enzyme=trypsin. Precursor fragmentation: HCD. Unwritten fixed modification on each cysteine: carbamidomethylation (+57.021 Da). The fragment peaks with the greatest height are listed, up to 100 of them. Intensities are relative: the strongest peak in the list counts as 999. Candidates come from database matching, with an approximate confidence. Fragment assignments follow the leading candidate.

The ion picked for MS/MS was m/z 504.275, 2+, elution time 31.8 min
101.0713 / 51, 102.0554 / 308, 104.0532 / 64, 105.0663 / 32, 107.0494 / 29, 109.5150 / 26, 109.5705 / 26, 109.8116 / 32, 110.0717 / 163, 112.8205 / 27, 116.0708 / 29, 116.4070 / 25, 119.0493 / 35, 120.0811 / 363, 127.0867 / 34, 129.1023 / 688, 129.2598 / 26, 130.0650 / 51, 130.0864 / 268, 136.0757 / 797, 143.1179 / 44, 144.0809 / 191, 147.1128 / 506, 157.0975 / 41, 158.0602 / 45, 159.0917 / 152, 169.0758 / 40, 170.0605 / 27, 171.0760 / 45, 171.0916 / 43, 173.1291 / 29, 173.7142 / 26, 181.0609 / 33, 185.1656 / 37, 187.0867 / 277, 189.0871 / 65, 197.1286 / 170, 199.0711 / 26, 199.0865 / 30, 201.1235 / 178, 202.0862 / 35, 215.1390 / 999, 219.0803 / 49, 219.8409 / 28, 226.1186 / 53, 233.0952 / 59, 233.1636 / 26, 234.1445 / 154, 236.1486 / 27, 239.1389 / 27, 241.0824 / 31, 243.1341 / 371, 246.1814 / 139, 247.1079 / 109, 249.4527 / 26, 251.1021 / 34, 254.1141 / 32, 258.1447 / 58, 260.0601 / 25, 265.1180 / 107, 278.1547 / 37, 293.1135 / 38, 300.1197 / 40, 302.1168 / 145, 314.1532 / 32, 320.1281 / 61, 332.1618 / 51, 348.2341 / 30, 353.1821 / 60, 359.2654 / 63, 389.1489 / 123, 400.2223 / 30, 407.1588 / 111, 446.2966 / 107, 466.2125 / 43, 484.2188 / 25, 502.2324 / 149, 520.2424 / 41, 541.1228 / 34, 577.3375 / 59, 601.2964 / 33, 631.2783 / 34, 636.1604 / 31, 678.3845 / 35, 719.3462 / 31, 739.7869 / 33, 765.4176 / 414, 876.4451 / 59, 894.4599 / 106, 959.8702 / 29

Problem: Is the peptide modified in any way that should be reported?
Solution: No reportable modification.

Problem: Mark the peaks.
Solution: 147.1128 -> y1 +K | 246.1814 -> y2 +V | 359.2654 -> y3 +L | 446.2966 -> y4 +S | 577.3375 -> y5 +M | 678.3845 -> y6 +T | 765.4176 -> y7 +S | 894.4599 -> y8 +E | 243.1341 -> b2 +LE | 129.1023 -> y1-H2O | 130.0864 -> y1-NH3 | 876.4451 -> y8-H2O | 631.2783 -> b6-H2O | 215.1390 -> a2 | 302.1168 -> int STM-H2O | 314.1532 -> int MSL-H2O | 320.1281 -> int STM | 332.1618 -> int MSL | 407.1588 -> int STMS | 102.0554 -> immonium E | 104.0532 -> immonium M

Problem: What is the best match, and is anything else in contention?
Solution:
  LESTMSLVK [high, 99%]